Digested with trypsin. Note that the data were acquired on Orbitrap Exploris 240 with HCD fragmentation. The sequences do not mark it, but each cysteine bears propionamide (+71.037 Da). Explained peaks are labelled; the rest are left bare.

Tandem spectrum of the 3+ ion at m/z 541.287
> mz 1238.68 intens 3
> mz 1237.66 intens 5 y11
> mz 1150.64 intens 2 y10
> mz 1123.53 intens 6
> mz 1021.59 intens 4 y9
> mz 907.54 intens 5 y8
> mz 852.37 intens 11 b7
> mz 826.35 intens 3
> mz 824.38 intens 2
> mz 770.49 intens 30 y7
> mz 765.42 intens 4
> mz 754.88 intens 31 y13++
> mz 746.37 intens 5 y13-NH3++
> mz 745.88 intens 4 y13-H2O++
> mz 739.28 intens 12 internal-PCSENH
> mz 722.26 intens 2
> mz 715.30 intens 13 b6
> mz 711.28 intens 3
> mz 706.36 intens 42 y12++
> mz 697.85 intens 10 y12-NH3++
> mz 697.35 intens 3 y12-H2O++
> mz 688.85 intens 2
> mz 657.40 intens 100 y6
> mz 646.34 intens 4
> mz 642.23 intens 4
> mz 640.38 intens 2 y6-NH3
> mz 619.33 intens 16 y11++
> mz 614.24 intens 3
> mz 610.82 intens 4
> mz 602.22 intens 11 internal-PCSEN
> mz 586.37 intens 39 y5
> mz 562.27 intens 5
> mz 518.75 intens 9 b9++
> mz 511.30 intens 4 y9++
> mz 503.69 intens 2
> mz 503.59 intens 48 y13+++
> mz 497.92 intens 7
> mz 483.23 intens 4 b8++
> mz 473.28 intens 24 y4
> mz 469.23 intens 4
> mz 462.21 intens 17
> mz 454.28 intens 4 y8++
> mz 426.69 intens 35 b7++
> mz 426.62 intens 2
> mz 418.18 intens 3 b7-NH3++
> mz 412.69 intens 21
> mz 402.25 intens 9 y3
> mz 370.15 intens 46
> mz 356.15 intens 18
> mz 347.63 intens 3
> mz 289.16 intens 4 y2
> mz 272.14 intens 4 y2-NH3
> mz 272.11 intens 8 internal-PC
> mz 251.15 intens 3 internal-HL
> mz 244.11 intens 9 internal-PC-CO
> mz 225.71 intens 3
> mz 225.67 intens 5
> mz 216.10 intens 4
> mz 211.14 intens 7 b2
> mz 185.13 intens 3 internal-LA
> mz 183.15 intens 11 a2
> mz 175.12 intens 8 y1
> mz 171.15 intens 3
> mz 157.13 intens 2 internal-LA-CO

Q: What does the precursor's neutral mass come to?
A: Subtract 1.00728 from the m/z and multiply the result by 3: 1620.839 Da.

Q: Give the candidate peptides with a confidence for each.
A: LPCSENHLALALNR (99%)